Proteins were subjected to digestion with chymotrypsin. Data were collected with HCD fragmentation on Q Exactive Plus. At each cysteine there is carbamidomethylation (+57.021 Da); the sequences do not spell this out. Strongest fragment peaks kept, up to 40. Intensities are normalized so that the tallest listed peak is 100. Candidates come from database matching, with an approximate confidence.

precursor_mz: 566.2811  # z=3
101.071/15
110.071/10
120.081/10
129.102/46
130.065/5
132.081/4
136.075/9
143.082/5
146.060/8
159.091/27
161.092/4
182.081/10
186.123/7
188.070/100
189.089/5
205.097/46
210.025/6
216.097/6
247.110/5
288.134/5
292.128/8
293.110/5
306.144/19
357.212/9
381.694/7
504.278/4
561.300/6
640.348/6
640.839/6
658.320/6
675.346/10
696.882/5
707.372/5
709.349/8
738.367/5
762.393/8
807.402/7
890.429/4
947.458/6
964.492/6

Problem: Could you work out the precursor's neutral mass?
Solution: Computed: 1695.821 Da. Method: (m/z − 1.00728) × 3.

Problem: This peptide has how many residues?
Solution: Peptide length = 15 residues.

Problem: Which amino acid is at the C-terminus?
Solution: W, tryptophan.

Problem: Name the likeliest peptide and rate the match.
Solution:
* KLDFGNSQGKTSQTW [0.99]

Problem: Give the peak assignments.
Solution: 101.071 -> imm. Q, 120.081 -> imm. F, 159.091 -> imm. W, 205.097 -> y1, 288.134 -> y2-H2O, 306.144 -> y2, 357.212 -> b3, 381.694 -> b7++, 504.278 -> b4, 561.300 -> b5, 658.320 -> b6-NH3, 675.346 -> b6, 738.367 -> b14-NH3++, 762.393 -> b7, 807.402 -> y7, 890.429 -> b8, 947.458 -> b9

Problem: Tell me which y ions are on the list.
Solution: y1, y2 and y7.

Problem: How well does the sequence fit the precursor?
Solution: The expected m/z is 566.2812, making the error -0.1 ppm.

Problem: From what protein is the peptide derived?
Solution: Gamma-glutamylcyclotransferase (GGCT, O75223), residues 50 to 64.